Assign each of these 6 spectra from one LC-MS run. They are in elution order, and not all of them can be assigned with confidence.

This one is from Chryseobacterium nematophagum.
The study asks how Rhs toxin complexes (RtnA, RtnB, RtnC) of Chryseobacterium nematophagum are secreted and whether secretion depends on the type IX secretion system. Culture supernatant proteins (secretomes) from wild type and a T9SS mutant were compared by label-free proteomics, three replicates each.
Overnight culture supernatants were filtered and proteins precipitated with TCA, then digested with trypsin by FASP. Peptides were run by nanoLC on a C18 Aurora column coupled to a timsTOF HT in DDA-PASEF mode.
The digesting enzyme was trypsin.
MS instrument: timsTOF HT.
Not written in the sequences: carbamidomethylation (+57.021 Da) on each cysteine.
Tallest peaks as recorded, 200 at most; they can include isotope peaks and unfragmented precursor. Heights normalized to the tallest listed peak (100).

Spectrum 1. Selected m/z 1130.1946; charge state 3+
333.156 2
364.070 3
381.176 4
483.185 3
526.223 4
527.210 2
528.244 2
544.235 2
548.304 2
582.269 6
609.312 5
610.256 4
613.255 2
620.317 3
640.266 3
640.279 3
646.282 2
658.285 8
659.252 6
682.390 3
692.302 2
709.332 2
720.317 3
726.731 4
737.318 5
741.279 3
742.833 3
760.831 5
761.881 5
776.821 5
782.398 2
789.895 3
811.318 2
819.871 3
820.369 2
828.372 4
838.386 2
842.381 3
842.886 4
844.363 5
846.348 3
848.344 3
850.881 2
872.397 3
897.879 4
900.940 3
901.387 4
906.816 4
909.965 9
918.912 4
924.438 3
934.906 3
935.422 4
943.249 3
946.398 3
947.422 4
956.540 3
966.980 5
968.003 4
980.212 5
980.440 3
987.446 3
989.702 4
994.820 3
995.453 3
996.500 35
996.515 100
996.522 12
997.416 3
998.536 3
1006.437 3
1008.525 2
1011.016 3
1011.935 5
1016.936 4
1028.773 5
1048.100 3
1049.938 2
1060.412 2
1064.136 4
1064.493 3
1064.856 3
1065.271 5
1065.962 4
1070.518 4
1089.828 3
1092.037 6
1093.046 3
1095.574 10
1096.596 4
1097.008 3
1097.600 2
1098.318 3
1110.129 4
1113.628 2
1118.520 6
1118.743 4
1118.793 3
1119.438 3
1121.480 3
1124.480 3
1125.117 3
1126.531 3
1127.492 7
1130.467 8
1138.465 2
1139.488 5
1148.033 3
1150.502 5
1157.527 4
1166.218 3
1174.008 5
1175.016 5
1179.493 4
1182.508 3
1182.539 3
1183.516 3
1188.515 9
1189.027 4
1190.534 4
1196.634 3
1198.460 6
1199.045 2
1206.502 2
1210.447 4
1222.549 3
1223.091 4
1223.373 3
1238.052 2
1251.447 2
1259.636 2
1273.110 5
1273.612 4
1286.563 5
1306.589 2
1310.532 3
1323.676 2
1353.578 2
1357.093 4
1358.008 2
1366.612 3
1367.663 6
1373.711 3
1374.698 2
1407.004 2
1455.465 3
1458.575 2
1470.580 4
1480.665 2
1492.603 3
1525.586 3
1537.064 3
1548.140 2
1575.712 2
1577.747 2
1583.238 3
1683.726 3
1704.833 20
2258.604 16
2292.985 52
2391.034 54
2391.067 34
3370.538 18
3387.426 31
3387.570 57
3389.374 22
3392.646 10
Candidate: none found
Several fragments fit a peptide of similar m/z: ETQNANWTNFYSNIQGFNYVPGYEYVLR, charge 3, m/z 1129.86; its peaks: b5 544.235, b7 844.363, y8 996.515, y14 1704.833, b19 2292.985

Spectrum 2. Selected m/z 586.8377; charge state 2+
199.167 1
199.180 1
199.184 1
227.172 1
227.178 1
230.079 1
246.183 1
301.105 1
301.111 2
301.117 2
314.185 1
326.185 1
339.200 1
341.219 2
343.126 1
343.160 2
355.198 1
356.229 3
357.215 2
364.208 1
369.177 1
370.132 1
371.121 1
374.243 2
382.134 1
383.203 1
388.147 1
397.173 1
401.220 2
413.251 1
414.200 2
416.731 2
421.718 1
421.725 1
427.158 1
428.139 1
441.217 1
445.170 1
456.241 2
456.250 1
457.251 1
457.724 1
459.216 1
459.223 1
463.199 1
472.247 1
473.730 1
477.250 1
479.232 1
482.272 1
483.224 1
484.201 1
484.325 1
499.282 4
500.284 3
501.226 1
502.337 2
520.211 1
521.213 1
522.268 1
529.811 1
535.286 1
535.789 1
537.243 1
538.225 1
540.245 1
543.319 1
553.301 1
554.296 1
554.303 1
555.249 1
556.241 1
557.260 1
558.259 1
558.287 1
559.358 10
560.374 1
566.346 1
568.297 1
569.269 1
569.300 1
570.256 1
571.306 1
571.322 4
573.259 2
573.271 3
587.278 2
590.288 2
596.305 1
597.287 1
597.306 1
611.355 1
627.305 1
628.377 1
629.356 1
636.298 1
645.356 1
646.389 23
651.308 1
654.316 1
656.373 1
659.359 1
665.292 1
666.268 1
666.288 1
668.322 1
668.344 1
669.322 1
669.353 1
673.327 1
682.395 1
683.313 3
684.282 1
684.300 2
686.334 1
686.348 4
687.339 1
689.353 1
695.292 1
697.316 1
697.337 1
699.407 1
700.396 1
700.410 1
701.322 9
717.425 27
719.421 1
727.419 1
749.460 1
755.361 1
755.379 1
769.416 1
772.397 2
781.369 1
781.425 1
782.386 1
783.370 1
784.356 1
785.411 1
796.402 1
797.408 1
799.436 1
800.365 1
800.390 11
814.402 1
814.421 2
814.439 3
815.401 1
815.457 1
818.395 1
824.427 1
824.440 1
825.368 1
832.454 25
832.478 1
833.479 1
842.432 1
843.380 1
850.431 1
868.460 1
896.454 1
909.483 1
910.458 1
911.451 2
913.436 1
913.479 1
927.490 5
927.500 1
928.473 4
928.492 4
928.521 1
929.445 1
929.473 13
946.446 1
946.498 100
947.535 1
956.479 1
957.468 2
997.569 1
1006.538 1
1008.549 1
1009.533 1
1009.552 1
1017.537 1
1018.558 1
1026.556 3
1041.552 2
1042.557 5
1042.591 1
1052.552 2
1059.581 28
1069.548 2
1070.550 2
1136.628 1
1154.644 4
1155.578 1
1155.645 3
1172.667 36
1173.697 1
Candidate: unassigned

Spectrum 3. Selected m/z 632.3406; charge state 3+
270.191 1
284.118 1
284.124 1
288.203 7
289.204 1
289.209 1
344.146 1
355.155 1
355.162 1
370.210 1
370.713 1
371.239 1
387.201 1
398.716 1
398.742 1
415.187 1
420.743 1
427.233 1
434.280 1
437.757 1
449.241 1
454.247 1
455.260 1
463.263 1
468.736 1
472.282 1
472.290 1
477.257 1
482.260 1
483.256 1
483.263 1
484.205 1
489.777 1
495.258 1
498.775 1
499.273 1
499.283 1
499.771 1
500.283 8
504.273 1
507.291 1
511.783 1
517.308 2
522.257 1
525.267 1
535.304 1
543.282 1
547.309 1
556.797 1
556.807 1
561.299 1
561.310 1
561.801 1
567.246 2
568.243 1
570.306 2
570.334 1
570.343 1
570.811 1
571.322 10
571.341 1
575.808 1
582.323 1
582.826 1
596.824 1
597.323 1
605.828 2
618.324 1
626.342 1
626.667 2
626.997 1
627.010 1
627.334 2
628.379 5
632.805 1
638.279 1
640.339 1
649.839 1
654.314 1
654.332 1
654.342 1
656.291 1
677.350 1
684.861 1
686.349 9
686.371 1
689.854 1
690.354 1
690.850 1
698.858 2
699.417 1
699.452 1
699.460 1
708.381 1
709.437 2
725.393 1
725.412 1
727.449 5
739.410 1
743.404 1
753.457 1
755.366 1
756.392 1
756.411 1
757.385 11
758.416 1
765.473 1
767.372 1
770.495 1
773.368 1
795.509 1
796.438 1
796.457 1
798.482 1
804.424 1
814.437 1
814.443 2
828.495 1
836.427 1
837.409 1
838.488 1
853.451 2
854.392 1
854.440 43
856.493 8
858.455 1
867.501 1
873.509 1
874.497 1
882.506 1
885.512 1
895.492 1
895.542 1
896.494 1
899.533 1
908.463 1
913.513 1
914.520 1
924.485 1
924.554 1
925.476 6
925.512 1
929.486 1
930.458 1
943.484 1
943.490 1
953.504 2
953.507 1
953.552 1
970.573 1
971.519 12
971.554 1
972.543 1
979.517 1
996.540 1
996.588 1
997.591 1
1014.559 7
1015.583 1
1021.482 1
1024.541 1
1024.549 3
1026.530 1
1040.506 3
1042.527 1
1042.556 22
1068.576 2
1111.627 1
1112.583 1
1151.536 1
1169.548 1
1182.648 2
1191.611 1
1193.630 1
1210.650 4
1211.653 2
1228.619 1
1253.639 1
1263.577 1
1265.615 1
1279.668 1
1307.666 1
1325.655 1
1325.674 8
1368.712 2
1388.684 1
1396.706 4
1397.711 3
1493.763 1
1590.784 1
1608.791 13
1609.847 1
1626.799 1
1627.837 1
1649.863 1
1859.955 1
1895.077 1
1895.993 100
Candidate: none found
Several fragments fit a peptide of similar m/z: IRTEKVENAPADAPNIR, charge 3, m/z 632.01; its peaks: b2 270.191, y2 288.203, b3 371.239, b4 500.283, y5 570.334, b5 628.379, b6 727.449, y8 853.451, b7 856.493, y9 924.485

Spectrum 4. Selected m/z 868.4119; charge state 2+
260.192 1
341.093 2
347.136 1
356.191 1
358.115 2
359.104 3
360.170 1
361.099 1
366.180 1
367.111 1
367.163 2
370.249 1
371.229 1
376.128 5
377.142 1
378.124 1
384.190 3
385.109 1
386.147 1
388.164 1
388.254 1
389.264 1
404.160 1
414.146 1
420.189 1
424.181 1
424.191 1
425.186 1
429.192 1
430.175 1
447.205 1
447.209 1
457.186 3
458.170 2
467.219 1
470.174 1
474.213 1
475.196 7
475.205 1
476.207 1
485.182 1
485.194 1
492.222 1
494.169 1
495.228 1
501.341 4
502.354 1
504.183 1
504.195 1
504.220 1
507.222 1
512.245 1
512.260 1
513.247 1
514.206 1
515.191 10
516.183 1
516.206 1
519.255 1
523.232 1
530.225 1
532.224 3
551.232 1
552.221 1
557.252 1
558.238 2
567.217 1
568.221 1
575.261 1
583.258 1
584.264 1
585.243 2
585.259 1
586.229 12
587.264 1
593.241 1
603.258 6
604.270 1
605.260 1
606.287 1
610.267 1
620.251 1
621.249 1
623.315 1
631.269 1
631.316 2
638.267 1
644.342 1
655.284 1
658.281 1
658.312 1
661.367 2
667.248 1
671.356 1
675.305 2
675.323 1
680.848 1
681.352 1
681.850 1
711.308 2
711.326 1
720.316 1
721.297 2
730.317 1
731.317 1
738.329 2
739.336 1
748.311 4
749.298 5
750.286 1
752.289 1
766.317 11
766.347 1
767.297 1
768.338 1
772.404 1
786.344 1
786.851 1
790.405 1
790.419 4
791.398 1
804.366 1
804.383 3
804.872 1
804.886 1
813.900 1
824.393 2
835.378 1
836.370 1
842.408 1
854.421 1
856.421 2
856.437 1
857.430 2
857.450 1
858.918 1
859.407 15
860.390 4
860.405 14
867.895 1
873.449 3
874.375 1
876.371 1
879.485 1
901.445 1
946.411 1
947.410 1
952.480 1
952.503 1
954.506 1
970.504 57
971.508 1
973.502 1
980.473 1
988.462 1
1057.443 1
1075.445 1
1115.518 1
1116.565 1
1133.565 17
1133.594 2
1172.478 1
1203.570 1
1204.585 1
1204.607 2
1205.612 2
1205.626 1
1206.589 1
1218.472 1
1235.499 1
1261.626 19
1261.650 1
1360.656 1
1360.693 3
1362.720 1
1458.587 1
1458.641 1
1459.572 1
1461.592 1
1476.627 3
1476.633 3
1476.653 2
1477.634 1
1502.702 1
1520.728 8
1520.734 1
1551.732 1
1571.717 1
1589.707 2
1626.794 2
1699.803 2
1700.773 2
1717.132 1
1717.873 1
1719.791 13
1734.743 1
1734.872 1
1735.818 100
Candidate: none found

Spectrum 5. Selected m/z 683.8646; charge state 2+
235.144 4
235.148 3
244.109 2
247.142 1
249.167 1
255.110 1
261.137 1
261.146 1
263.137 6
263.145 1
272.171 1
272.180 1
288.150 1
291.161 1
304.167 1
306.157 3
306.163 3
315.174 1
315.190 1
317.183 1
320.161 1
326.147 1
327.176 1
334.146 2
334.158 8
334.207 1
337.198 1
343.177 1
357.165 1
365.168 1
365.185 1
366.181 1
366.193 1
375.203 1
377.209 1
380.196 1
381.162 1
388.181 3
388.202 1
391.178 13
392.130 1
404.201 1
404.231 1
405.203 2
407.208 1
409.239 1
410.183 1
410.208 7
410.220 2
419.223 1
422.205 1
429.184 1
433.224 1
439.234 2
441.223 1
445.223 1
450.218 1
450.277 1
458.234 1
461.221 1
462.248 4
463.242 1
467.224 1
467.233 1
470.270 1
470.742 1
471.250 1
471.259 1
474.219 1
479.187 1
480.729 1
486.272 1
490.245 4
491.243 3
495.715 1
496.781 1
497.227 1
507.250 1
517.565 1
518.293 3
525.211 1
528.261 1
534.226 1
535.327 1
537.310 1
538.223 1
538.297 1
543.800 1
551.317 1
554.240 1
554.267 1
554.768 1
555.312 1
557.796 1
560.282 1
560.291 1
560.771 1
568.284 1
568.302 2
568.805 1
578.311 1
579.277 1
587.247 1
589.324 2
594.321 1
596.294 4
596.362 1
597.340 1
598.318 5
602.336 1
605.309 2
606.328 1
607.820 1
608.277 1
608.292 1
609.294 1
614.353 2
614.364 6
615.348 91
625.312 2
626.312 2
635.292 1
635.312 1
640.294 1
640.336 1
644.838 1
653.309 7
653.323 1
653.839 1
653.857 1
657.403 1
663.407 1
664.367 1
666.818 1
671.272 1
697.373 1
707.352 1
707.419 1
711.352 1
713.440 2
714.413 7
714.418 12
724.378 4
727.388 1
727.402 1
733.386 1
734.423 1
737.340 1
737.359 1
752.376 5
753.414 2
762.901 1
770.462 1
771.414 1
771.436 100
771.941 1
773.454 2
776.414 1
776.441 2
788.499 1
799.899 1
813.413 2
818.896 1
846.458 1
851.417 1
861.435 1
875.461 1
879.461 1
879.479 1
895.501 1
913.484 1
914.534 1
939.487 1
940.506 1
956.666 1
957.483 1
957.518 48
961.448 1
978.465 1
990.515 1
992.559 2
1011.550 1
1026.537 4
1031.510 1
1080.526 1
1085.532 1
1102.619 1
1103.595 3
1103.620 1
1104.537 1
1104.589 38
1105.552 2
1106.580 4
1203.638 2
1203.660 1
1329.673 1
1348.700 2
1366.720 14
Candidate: none found
Several fragments fit a peptide of similar m/z: YVFWGVPITQR, charge 2, m/z 683.37; its peaks: b2 263.137, b3 410.208, y5 614.364, b5 653.309, b6 752.376, y9 1103.595

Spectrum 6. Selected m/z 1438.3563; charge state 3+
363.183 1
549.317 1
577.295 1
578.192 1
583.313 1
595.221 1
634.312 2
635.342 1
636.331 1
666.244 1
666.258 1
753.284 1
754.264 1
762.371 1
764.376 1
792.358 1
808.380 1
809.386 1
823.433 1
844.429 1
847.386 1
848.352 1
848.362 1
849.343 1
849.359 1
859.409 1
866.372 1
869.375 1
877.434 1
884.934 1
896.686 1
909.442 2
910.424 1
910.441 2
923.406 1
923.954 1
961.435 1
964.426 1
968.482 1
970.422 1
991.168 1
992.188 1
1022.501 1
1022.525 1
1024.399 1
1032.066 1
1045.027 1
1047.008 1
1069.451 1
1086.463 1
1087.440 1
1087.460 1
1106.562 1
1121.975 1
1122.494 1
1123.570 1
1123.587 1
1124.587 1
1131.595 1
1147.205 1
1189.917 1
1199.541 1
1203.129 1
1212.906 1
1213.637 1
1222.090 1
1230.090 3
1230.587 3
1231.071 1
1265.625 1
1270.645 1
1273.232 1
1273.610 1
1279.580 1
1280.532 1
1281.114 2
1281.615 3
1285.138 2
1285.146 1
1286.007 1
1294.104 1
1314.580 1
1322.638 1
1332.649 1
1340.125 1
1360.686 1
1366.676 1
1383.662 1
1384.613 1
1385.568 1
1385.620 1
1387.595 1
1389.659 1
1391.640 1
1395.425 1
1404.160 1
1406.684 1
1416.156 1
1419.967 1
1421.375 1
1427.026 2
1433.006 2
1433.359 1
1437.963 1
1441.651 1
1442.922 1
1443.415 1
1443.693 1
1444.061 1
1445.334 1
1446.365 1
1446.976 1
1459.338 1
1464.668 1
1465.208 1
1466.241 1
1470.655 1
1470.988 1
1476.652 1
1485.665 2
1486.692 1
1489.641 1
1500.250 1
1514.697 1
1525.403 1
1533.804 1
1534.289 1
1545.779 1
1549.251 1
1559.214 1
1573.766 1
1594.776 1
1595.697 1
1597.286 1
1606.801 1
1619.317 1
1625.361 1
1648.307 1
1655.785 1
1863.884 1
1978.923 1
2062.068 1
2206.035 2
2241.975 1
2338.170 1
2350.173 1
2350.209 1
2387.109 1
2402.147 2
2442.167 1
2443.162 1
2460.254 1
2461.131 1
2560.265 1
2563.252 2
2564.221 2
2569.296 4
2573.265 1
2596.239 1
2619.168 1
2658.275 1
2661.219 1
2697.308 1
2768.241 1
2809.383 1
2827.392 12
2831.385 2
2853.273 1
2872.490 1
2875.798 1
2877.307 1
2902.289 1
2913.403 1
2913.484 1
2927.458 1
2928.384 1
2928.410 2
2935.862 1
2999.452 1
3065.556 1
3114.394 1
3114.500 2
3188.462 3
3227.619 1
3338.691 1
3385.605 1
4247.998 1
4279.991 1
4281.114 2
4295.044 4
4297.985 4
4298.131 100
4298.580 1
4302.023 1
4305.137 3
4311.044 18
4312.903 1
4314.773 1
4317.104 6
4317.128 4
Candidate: unknown
Several fragments fit a peptide of similar m/z: MDFSNASLGYLNATPAVTGPVDLNFTNTNYTIFQGTNNTK, charge 3, m/z 1438.02; its peaks: y5 577.295, b5 595.221, y6 634.312, b6 666.258, b7 753.284, y7 762.371, b8 866.372, y8 909.442, y9 1022.525, b10 1086.463, y10 1123.570, b11 1199.541, b13 1384.613, b14 1485.665, y16 1863.884, y19 2206.035, y21 2402.147, b25 2596.239, y26 2827.392